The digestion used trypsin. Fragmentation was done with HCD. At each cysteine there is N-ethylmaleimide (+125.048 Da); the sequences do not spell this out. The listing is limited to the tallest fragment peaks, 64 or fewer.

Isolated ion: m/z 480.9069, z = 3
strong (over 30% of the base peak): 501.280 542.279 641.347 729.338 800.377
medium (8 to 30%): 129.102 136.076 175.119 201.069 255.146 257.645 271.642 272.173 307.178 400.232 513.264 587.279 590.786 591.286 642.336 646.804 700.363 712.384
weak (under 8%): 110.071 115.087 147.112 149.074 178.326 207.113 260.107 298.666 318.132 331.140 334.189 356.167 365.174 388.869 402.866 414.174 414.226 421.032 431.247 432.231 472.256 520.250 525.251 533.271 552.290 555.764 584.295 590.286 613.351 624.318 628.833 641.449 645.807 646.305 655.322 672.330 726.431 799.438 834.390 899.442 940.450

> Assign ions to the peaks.
175.119 [y1]; 272.173 [y2]; 400.232 [y3]; 501.280 [y4]; 729.338 [y5]; 365.174 [y5++]; 800.377 [y6]; 899.442 [y7]; 542.279 [b5]; 271.642 [b5++]; 641.347 [b6]; 712.384 [b7]; 940.450 [b8]; 255.146 [y2-NH3]; 356.167 [y5-H2O++]; 525.251 [b5-NH3]; 624.318 [b6-NH3]; 613.351 [a6]; 260.107 [int MQ]

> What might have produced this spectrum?
#1 KPGMQVACTQPR [99%]

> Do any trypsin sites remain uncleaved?
Missed sites: 0.

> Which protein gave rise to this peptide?
RNA helicase (AAT19DRAFT_12967, A0A2T0AD62, Rhodotorula toruloides), residues 131 to 142; the same sequence is also encoded elsewhere (other genes: 3).

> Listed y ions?
y1, y2, y3, y4, y5, y6 and y7.

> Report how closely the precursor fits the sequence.
From the calculated m/z, 480.9077, an error of -1.7 ppm follows.